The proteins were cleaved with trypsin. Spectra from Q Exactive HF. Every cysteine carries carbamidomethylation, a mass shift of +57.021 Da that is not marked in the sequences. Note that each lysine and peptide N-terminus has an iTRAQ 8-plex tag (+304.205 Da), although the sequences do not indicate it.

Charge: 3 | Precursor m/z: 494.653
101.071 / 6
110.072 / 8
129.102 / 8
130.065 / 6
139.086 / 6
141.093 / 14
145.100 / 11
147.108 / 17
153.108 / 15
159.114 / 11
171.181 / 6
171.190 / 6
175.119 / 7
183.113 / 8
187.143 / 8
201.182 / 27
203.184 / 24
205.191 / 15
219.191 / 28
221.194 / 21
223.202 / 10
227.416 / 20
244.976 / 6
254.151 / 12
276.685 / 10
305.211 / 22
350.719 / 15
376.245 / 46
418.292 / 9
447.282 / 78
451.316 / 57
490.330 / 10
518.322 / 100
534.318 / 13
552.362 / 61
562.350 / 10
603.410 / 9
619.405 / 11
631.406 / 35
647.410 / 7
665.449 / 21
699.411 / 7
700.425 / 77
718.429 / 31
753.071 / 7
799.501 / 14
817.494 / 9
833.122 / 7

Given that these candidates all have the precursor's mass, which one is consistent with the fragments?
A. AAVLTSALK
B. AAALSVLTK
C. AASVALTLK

The answer is B. Tally of matched b and y ions: 3 for A, 10 for B and 6 for C.

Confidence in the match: very high
Fragment annotation: 276.685 (y(2)²⁺); 305.211 (whole tag); 376.245 (b(1)); 447.282 (b(2)); 451.316 (y(1)); 490.330 (a(3)); 518.322 (b(3)); 552.362 (y(2)); 603.410 (a(4)); 631.406 (b(4)); 665.449 (y(3)); 700.425 (b(5)-H2O); 718.429 (b(5)); 799.501 (b(6)-H2O); 817.494 (b(6))